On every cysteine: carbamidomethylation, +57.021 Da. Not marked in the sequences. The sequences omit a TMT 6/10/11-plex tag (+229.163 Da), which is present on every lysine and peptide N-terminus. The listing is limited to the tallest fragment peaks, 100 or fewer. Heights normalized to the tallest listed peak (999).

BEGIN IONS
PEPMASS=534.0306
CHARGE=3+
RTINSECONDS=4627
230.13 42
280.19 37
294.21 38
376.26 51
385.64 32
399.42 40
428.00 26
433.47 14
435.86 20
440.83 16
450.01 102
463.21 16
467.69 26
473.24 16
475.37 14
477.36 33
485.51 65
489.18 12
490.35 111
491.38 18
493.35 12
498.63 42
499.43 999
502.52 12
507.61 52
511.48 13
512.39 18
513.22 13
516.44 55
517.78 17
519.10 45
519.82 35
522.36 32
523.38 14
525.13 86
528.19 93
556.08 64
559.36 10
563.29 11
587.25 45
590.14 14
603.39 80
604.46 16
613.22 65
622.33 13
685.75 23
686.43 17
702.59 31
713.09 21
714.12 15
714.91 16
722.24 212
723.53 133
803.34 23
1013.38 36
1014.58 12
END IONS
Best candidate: KPLTVLNK
Confidence: 99%
Not ruled out: n/a
Molecular formula: C66[13C]12H137N14[15N]3O17
From protein: Serine/threonine-protein kinase PLK1 (PLK1, P53350)
Location: 338-345
Taxon: Homo sapiens
Precursor neutral mass: 1599.070 Da
Interpreted peaks: 499.43 is b5++, 490.35 is y2, 450.01 is b4++ or y6-H2O++, 528.19 is prec-H2O+++, 603.39 is y3, 556.08 is b6++, 507.61 is y7++, 376.26 is y1, 399.42 is b3++, 294.21 is b1++, 702.59 is y4, 491.38 is y2 isotope, 604.46 is y3 isotope

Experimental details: Sample source (organism): Homo sapiens. Sample conditions: run type: fraction series; material: hiPSC-derived pancreatic endocrine cells and adult pancreatic islets (mixed in TMT pool); extract: basic pH reversed-phase peptide fraction. Cleaved with trypsin. Instrument = Orbitrap Fusion; fragmentation = CID. Fragments were measured at unit resolution, so match them within 0.5 m/z.